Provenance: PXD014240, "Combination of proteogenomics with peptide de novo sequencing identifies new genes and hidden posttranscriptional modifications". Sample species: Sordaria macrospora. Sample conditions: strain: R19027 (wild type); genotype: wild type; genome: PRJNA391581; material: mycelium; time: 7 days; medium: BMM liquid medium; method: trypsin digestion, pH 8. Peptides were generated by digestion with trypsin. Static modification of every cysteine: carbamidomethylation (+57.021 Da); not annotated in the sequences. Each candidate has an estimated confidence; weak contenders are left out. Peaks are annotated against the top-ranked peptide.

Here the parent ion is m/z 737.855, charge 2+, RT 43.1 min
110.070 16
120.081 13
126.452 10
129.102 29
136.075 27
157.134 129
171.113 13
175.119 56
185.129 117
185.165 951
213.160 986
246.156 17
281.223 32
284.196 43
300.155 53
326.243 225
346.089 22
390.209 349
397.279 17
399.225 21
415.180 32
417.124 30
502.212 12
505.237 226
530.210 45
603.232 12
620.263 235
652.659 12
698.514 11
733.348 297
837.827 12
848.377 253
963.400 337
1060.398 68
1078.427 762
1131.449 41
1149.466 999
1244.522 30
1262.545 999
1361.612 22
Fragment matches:
y1+ +R 175.119
y2+ +A 246.156
y4+ +GS 390.209
y5+ +D 505.237
y6+ +D 620.263
y7+ +L 733.348
y8+ +D 848.377
y9+ +D 963.400
y10+ +D 1078.427
y11+ +A 1149.466
y12+ +L 1262.545
y13+ +V 1361.612
b2+ +IV 213.160
b3+ +L 326.243
b4+ +A 397.279
y6-NH3+ 603.232
y11-H2O+ 1131.449
a2+ 185.165
int(LA-CO) 157.134
int(LA) 185.129
int(VLA) 284.196
int(LAD) 300.155
int(DDD) 346.089
int(VLAD) 399.225
int(LADD) 415.180
int(ADDD) 417.124
Call: IVLADDDLDDGSAR
Match probability: 0.99
Alternatives: none close
Mods: none
Chemical formula: C60H99N17O26
Calculated mass: 1473.6947 Da
Intensity explained: 96%
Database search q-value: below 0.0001
Precursor neutral mass: 1473.695 Da
Peptide ends: one end was not made by the enzyme
Order not shown by the fragments: G11-S12